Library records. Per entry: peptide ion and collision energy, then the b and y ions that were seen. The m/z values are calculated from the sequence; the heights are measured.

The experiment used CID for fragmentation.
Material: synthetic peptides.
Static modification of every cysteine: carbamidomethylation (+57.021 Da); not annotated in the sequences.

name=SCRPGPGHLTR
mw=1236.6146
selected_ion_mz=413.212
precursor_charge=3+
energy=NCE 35
175.119, 99 (y1)
202.589, 14 (b3++)
248.070, 113 (b2)
251.116, 56 (b4++)
263.658, 507 (y4++)
276.167, 310 (y2)
279.626, 85 (b5++)
292.169, 42 (y5++)
328.153, 85 (b6++)
340.696, 324 (y6++)
356.663, 169 (b7++)
369.206, 85 (y7++)
389.251, 1000 (y3)
404.171, 437 (b3)
417.733, 42 (y8++)
425.193, 465 (b8++)
481.735, 155 (b9++)
495.783, 676 (y9++)
501.224, 42 (b4)
526.310, 324 (y4)
532.259, 70 (b10++)
558.245, 338 (b5)
575.799, 239 (y10++)
583.331, 296 (y5)
680.384, 56 (y6)
712.320, 338 (b7)
737.405, 42 (y7)
834.458, 14 (y8)
849.378, 28 (b8)

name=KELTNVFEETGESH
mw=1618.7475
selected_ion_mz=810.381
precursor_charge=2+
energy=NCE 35
243.109, 90 (y2)
258.145, 40 (b2)
371.229, 60 (b3)
372.151, 20 (y3)
429.173, 90 (y4)
472.277, 50 (b4)
530.221, 270 (y5)
586.320, 30 (b5)
596.298, 20 (b10++)
624.809, 10 (b11++)
625.270, 20 (y11++)
659.263, 180 (y6)
681.812, 20 (y12++)
685.388, 310 (b6)
689.330, 10 (b12++)
732.846, 20 (b13++)
746.334, 30 (y13++)
788.306, 360 (y7)
832.456, 120 (b7)
935.374, 1000 (y8)
961.499, 200 (b8)
1034.443, 220 (y9)
1090.542, 210 (b9)
1148.485, 190 (y10)
1191.589, 130 (b10)
1248.611, 40 (b11)
1249.533, 270 (y11)
1362.617, 220 (y12)
1377.653, 320 (b12)
1464.685, 290 (b13)
1491.660, 130 (y13)

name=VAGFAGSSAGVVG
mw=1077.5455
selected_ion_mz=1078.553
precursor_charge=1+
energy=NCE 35
503.261, 20 (b6)
590.293, 20 (b7)
633.320, 50 (y8)
677.325, 20 (b8)
704.357, 40 (y9)
748.362, 70 (b9)
805.384, 120 (b10)
851.426, 40 (y10)
904.452, 830 (b11)
908.447, 50 (y11)
1003.521, 1000 (b12)

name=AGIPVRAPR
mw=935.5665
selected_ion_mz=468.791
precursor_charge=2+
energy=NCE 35
175.119, 137 (y1)
242.150, 38 (b3)
250.159, 25 (y4++)
272.172, 112 (y2)
343.209, 175 (y3)
348.219, 1000 (y6++)
404.761, 125 (y7++)
433.272, 88 (y8++)
438.271, 38 (b5)
499.310, 25 (y4)
594.372, 125 (b6)
598.378, 38 (y5)
665.409, 62 (b7)
695.431, 300 (y6)
762.462, 88 (b8)

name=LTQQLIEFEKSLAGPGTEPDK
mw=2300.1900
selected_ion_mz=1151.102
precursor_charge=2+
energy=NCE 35
359.193, 210 (y3)
471.256, 70 (b4)
488.235, 40 (y4)
584.340, 150 (b5)
589.283, 50 (y5)
600.317, 20 (y12++)
615.840, 40 (b10++)
646.304, 50 (y6)
697.424, 120 (b6)
738.372, 10 (y14++)
743.357, 510 (y7)
751.417, 20 (b13++)
800.378, 1000 (y8)
802.894, 20 (y15++)
826.467, 130 (b7)
828.454, 40 (b15++)
859.436, 50 (y16++)
871.416, 660 (y9)
907.488, 40 (b17++)
915.978, 60 (y17++)
972.010, 190 (b18++)
973.535, 150 (b8)
980.007, 80 (y18++)
984.500, 300 (y10)
1020.536, 20 (b19++)
1044.036, 130 (y19++)
1071.532, 800 (y11)
1078.050, 60 (b20++)
1094.560, 70 (y20++)
1102.578, 250 (b9)
1199.627, 570 (y12)
1230.673, 70 (b10)
1317.705, 200 (b11)
1328.669, 420 (y13)
1430.789, 210 (b12)
1475.738, 610 (y14)
1501.826, 540 (b13)
1558.848, 210 (b14)
1604.780, 720 (y15)
1655.900, 20 (b15)
1712.922, 20 (b16)
1717.864, 360 (y16)
1813.969, 70 (b17)
1830.948, 120 (y17)
1943.012, 310 (b18)
1959.007, 10 (y18)

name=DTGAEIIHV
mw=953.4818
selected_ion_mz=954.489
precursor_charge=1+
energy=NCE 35
345.140, 20 (b4)
368.229, 130 (y3)
474.183, 90 (b5)
481.313, 60 (y4)
587.267, 370 (b6)
610.356, 30 (y5)
681.393, 20 (y6)
700.351, 320 (b7)
738.414, 80 (y7)
837.410, 1000 (b8)
839.462, 430 (y8)

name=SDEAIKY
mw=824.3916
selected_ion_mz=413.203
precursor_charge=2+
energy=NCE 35
182.081, 790 (y1)
203.066, 480 (b2)
247.652, 10 (y4++)
310.176, 760 (y2)
312.174, 30 (y5++)
322.666, 80 (b6++)
332.109, 230 (b3)
369.687, 40 (y6++)
403.146, 550 (b4)
423.260, 290 (y3)
494.297, 420 (y4)
516.230, 1000 (b5)
623.340, 770 (y5)
644.325, 620 (b6)
738.367, 30 (y6)

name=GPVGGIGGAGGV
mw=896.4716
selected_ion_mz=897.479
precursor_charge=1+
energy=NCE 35
254.150, 20 (b3)
303.166, 10 (y4)
311.171, 80 (b4)
360.188, 40 (y5)
368.193, 140 (b5)
417.209, 230 (y6)
481.277, 480 (b6)
530.293, 190 (y7)
538.298, 190 (b7)
587.315, 250 (y8)
595.320, 160 (b8)
644.336, 1000 (y9)
666.357, 510 (b9)
723.378, 330 (b10)
743.405, 130 (y10)
780.400, 350 (b11)
840.457, 70 (y11)

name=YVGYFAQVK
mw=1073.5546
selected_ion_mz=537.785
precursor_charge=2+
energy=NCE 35
263.139, 210 (b2)
320.160, 30 (b3)
374.240, 10 (y3)
445.277, 40 (y4)
456.253, 20 (y8++)
483.224, 50 (b4)
592.345, 140 (y5)
630.292, 30 (b5)
701.329, 10 (b6)
755.409, 40 (y6)
812.430, 1000 (y7)
829.388, 10 (b7)
911.499, 20 (y8)
928.456, 30 (b8)

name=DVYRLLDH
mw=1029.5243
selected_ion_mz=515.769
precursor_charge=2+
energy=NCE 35
156.077, 140 (y1)
215.103, 50 (b2)
271.104, 150 (y2)
324.179, 20 (b5++)
327.190, 70 (y5++)
380.721, 10 (b6++)
384.188, 170 (y3)
408.722, 230 (y6++)
438.235, 40 (b7++)
458.256, 380 (y7++)
497.272, 1000 (y4)
534.267, 80 (b4)
647.351, 110 (b5)
653.373, 70 (y5)
760.435, 420 (b6)
816.436, 170 (y6)
875.462, 870 (b7)

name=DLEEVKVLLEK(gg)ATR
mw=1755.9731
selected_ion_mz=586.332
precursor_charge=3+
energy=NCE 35
175.119, 10 (y1)
229.118, 70 (b2)
276.167, 60 (y2)
295.174, 20 (y4++)
347.204, 90 (y3)
358.161, 40 (b3)
359.696, 20 (y5++)
416.238, 110 (y6++)
463.763, 10 (b8++)
472.780, 20 (y7++)
487.203, 50 (b4)
522.314, 20 (y8++)
589.342, 20 (y4)
635.896, 130 (y10++)
700.417, 350 (y11++)
705.896, 40 (b11++)
714.367, 10 (b6)
718.384, 130 (y5)
741.414, 10 (b12++)
764.938, 1000 (y12++)
791.938, 20 (b13++)
813.435, 60 (b7)
831.468, 70 (y6)
926.519, 70 (b8)
944.552, 30 (y7)
1039.603, 30 (b9)
1043.621, 10 (y8)
1168.646, 20 (b10)